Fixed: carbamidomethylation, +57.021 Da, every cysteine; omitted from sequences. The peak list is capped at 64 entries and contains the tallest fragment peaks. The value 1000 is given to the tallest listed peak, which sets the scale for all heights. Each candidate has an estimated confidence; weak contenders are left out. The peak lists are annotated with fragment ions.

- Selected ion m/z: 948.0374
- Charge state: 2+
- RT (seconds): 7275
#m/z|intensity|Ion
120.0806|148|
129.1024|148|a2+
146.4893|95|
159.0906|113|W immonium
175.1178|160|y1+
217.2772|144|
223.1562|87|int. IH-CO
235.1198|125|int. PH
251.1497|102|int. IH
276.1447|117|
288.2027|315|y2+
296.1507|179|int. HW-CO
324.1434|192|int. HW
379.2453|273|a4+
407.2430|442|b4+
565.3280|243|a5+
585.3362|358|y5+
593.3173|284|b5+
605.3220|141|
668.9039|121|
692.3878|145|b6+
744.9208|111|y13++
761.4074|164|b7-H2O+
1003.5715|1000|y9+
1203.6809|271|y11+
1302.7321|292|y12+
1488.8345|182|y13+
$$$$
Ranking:
1. GVIHWVSIPHAIPAEIR | very likely, 90%
Monoisotopic mass: 1894.0577 Da | Precursor mass error: +1.3 ppm | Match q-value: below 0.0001 | Protein match: Glutamine--tRNA ligase (glnS, B4EV71) | Organism: Proteus mirabilis

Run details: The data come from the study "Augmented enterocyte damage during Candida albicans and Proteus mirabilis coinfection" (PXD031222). The study covers Candida albicans and Proteus mirabilis HI4320. Conditions of this sample: strain: HI4320; medium: KBM cell culture medium; treatment: none (unconditioned medium); time: 5 h. The digest was prepared with trypsin. Data were collected on Q Exactive HF.